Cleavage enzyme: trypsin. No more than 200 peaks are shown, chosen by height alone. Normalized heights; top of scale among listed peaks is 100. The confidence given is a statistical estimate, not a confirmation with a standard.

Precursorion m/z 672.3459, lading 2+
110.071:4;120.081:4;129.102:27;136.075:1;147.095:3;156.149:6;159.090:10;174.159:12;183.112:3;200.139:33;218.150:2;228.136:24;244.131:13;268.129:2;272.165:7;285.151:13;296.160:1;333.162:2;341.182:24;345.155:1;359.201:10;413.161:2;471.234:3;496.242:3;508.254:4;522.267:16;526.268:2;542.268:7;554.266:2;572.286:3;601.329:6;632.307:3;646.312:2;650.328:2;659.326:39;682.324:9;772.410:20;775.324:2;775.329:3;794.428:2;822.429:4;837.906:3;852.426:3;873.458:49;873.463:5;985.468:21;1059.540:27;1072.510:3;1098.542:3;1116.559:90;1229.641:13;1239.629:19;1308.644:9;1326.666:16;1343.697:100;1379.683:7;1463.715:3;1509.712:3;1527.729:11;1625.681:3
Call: NLGWTIHYSPR
Match probability: 0.99
Theoretical neutral mass: 1342.6782 Da | Precursor error: -0.7 ppm | Intensity explained: 49% | Residues the ladder does not order: P10-R11
Fragment ions: 1116.559 [y9] | 873.458 [y7] | 659.326 [y5] | 200.139 [a2] | 1059.540 [y8] | 228.136 [b2] | 772.410 [y6] | 522.267 [y4] | 1229.641 [y10] | 359.201 [y3] | 159.090 [immonium W] | 822.429 [b7] | 110.071 [immonium H] | 471.234 [b4] | 572.286 [b5] | 1072.510 [b9] | 1098.542 [y9-H2O] | 554.266 [b5-H2O] | 794.428 [a7] | 268.129 [b3-NH3] | 345.155 [GWT internal] | 136.075 [immonium Y]